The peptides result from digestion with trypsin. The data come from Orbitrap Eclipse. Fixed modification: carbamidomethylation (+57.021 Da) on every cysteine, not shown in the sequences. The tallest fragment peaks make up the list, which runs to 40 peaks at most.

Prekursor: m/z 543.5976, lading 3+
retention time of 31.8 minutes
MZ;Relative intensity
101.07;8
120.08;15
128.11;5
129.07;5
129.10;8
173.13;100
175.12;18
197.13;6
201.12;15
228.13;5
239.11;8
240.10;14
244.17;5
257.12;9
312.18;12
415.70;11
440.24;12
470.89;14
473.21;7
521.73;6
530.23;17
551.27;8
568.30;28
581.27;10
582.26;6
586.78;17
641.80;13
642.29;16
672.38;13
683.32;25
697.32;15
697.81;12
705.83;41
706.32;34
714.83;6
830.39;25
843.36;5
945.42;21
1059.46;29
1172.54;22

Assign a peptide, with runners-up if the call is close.
- TVQQLNDFDQQHR (prob. 99%)

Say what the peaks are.
| m/z | ion |
|---|---|
| 175.12 | y_1 +R |
| 312.18 | y_2 +H |
| 440.24 | y_3 +Q |
| 568.30 | y_4 +Q |
| 683.32 | y_5 +D |
| 830.39 | y_6 +F |
| 415.70 | y_6^2 |
| 945.42 | y_7 +D |
| 473.21 | y_7^2 |
| 1059.46 | y_8 +N |
| 530.23 | y_8^2 |
| 1172.54 | y_9 +L |
| 586.78 | y_9^2 |
| 714.83 | y_11^2 +QQ |
| 201.12 | b_2 +TV |
| 551.27 | y_4-17 |
| 521.73 | y_8-17^2 |
| 641.80 | y_10-18^2 |
| 642.29 | y_10-17^2 |
| 705.83 | y_11-18^2 |
| 706.32 | y_11-17^2 |
| 173.13 | a_2 |
| 228.13 | internal VQ |
| 257.12 | internal QQ |
| 101.07 | immonium Q |
| 120.08 | immonium F |

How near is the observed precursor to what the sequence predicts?
+0.4 ppm, based on a calculated m/z of 543.5974.

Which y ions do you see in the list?
y1, y2, y3, y4, y5, y6, y7, y8, y9 and y11.

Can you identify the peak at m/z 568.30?
m/z 568.30 is assigned as y_4, that is, the last 4 residues (QQHR), charge 1+.

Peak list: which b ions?
b2.